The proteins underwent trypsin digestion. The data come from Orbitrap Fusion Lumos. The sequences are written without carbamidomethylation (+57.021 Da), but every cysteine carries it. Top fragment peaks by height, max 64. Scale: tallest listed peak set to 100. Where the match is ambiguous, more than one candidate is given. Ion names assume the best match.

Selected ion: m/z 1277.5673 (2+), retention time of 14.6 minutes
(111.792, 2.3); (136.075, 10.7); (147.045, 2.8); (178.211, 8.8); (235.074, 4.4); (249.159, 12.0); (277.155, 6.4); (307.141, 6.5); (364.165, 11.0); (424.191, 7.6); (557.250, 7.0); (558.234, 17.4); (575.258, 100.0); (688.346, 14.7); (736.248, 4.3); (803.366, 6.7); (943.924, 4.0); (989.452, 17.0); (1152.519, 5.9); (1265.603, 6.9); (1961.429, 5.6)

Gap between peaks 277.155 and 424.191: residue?
Gap: 147.036 | Match: methionine (M) with oxidation | Residue mass: 147.035

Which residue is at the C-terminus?
Lysine, K.

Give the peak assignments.
307.141: y2 +CK
364.165: y3 +G
575.258: y5 +PN
688.346: y6 +I
803.366: y7 +D
989.452: y8 +W
1152.519: y9 +Y
1265.603: y10 +L
277.155: b2 +YI
424.191: b3 +M(ox)
558.234: y5-NH3
249.159: a2
235.074: M(ox)S internal
136.075: immonium Y

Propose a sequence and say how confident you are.
#1 YIM(ox)SNSGDYEILYWDIPNGCK - 99%

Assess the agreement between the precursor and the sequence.
Since the calculated m/z is 1277.5669, the error works out to +0.3 ppm.

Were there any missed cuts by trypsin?
No.

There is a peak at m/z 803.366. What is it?
For m/z 803.366, the assignment is y7: the last 7 residues (DIPNGCK), charge 1+.

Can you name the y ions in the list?
y2, y3, y5, y6, y7, y8, y9 and y10.